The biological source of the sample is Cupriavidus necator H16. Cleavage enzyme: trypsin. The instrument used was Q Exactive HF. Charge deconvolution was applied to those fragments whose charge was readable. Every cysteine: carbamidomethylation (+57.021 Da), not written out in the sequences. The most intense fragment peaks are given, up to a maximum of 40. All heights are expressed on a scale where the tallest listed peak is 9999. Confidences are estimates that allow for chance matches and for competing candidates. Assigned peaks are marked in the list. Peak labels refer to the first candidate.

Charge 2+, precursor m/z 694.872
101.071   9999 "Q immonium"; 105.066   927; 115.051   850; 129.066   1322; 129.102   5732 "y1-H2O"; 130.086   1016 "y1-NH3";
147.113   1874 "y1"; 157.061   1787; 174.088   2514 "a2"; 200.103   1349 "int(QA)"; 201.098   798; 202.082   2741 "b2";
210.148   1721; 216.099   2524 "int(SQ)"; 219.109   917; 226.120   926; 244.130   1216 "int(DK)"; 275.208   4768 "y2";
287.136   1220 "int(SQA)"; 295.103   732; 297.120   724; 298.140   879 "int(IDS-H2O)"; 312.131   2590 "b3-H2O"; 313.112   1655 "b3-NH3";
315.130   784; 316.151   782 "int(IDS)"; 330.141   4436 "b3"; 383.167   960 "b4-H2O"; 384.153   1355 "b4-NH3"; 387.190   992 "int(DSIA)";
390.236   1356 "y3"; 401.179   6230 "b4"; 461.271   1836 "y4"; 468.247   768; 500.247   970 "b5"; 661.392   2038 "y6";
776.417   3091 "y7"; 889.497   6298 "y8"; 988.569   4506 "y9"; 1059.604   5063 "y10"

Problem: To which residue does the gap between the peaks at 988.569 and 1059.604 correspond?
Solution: Subtraction gives 71.035, which matches the residue mass of alanine (A) (71.037).

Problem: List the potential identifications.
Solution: NSQAVIDSIADKK [0.99]

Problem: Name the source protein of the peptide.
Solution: Small ribosomal subunit protein bS20 (rpsT, Q0K781), residues 53 to 65.

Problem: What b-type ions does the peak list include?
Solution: b2, b3, b4 and b5.

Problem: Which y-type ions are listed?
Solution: y1, y2, y3, y4, y6, y7, y8, y9 and y10.

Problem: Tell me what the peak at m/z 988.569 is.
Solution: At m/z 988.569 the ion is y9, which denotes the last 9 residues (VIDSIADKK), charge 1+.